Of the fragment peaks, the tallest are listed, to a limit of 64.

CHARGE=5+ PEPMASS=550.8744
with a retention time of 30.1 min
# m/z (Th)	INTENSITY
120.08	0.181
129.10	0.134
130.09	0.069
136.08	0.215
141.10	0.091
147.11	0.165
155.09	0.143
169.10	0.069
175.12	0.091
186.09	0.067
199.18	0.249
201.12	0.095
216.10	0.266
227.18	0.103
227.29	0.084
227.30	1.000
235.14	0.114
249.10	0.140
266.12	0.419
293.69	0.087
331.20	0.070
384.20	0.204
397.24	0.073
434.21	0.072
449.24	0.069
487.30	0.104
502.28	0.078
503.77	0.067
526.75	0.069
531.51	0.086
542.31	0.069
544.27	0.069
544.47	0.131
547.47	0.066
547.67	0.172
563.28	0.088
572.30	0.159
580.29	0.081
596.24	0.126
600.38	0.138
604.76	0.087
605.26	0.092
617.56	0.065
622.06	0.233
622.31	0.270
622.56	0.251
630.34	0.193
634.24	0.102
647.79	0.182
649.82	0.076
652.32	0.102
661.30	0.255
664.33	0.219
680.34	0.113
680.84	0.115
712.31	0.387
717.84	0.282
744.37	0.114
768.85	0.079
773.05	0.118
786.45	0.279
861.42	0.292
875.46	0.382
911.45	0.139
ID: HQPAPVHYVSFQSEHSAFDRVPSK
How sure: 0.99
Also possible: n/a
Modifications: none | Elemental formula: C124H180N36O36 | Calculated monoisotopic mass: 2749.3361 Da | Cleavages seen: 12 of 23 | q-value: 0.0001 | From protein: Supervillin (SVIL, O95425) | Protein positions: 332-355 | Protein's organism: Homo sapiens | Precursor neutral mass: 2749.336 Da | Order not fixed by the main ion series: H1-Q2, P3-A4, P5-V6, Y8-V9, S10-F11, S13-E14, S16-D19, R20-V21, P22-S23
Identified fragments:
m/z 266.12: b2
m/z 861.42: y15 2+
m/z 136.08: Imm-Y
m/z 384.20: b7 2+
m/z 630.34: b6
m/z 120.08: Imm-F
m/z 547.67: p-NH3 5+ iso1
m/z 147.11: y1
m/z 572.30: y10 2+
m/z 249.10: b2-NH3
m/z 129.10: y1-H2O
m/z 773.05: y20 3+
m/z 680.84: y12 2+ iso1
m/z 744.37: y13 2+
m/z 680.34: y12 2+
m/z 293.69: y5 2+
m/z 502.28: internal-PAPVH
m/z 434.21: b4
m/z 331.20: y3
m/z 130.09: y1-NH3
m/z 503.77: y9 2+
m/z 547.47: p-NH3 5+
Likely co-fragmented peptide: GGAEGELQALR, 2+, precursor 550.79. Ions: y1 175.12, b3 186.09, y4 487.30, y5 600.38, y7 786.45

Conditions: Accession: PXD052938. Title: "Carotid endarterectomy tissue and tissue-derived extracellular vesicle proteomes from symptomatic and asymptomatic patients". Sample organism: Homo sapiens. Digestion: trypsin. Instrument = Orbitrap Exploris 480; fragmentation = HCD.